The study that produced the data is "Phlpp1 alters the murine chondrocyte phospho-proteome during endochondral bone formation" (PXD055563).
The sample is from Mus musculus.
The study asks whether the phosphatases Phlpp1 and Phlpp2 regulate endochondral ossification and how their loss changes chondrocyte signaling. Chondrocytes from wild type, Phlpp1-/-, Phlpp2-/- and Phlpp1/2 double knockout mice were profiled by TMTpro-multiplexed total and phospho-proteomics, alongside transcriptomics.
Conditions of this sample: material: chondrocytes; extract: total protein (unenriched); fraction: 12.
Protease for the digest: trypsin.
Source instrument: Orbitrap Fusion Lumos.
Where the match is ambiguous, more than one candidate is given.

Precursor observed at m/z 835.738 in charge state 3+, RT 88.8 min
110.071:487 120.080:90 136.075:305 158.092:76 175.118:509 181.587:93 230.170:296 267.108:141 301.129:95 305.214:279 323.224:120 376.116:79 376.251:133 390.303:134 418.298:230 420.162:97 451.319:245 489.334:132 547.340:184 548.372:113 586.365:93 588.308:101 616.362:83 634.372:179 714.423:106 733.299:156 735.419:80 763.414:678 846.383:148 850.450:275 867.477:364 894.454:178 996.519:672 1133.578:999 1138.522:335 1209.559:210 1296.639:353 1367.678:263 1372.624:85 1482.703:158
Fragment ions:
110.071 imm. H
136.075 imm. Y
158.092 y1-17
175.118 y1
267.108 internal HE
301.129 internal YH
305.214 cleaved tag
376.116 internal MED
390.303 a1
418.298 b1
420.162 internal HEH[+15.9949]
547.340 b2
586.365 y5
616.362 b3-18
634.372 b3
714.423 y6
735.419 a4
763.414 b4
850.450 y7-17
867.477 y7
894.454 b5
996.519 y8
1133.578 y9
1138.522 b7
1209.559 b8
1296.639 y10
1367.678 y11
1372.624 b9
1482.703 y12
Assignment: [+304.2071]-LESEMEDAYHEH[+15.9949]QANLLR - 99%
Mods: a TMTpro tag on the N-terminus and oxidation on H12
Matched intensity: 83%
Organism: Mus musculus